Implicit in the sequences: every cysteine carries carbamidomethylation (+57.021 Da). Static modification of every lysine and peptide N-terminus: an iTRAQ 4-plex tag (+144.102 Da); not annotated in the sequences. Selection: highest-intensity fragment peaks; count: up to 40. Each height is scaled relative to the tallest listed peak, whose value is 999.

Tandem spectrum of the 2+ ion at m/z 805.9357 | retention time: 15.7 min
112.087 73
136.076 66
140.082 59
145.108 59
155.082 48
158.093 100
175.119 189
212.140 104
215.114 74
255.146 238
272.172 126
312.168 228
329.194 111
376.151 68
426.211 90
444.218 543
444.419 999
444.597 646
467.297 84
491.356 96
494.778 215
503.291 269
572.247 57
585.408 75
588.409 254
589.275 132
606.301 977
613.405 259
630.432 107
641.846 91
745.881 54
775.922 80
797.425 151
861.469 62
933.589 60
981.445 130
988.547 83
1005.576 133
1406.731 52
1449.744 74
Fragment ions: 112.087 imm R-NH3, 136.076 imm Y, 145.108 whole tag, 155.082 internal-GP, 158.093 y1-NH3, 175.119 y1, 255.146 y2-NH3, 272.172 y2, 312.168 y3-NH3, 329.194 y3, 376.151 internal-PYD, 426.211 y4-NH3, 494.778 b6-NH3^2, 503.291 b6^2, 589.275 y5-NH3, 606.301 y5, 613.405 b3-NH3, 630.432 b3, 641.846 b8^2, 797.425 parent-NH3^2, 981.445 y8, 988.547 b6-NH3, 1005.576 b6
Hits:
1. KGRPYDYNGPR (confident, 99%)
Formula: C66[13C]6H111N21[15N]2O19 | Precursor mass error: -0.0 ppm | Bonds covered: 5 of 10 | Source protein: Protein disulfide-isomerase A4 (PDIA4, P13667) | Position in protein: 260-270 | Taxon: Homo sapiens | Neutral mass: 1609.857 Da | Residues the ladder does not order: K1-R3, P4-D6, Y7-N8

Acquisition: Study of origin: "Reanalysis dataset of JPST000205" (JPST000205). The sample originates from Homo sapiens. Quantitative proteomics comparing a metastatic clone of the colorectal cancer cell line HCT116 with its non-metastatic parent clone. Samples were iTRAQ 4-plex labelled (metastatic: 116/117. Recorded for this sample: strain: HCT116; material: cells; health: colorectal cancer; itraq mix: metastatic clone (116, 117) vs non-metastatic parent clone (114, 115). Peptides were produced with trypsin as the protease. Acquisition was done on LTQ Orbitrap Velos.